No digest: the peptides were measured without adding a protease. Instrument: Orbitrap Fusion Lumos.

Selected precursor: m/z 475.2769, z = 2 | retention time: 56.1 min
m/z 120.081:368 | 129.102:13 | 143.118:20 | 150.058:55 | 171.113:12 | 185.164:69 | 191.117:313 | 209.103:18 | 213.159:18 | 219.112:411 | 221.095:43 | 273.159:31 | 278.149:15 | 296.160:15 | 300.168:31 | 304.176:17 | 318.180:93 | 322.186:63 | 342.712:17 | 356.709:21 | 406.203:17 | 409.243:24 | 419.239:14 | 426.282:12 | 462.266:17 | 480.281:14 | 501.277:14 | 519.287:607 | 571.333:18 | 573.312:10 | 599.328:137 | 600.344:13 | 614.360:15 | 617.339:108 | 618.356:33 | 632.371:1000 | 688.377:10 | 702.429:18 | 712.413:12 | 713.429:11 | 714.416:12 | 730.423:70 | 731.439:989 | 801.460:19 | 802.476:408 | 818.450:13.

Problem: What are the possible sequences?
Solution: FAVIGRSSL
Conf.: 99%
Alternatives: nothing close

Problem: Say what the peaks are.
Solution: 632.371 [y6], 731.439 [y7], 519.287 [y5], 219.112 [b2], 802.476 [y8], 120.081 [imm. F], 191.117 [a2], 318.180 [b3], 185.164 [int(VI-28)], 300.168 [b3-18], 143.118 [int(AV-28)], 213.159 [int(VI)], 462.266 [y4], 614.360 [y6-18], 501.277 [y5-18], 818.450 [b8], 426.282 [int(VIGR)], 714.416 [y7-17], 171.113 [int(AV)], 713.429 [y7-18]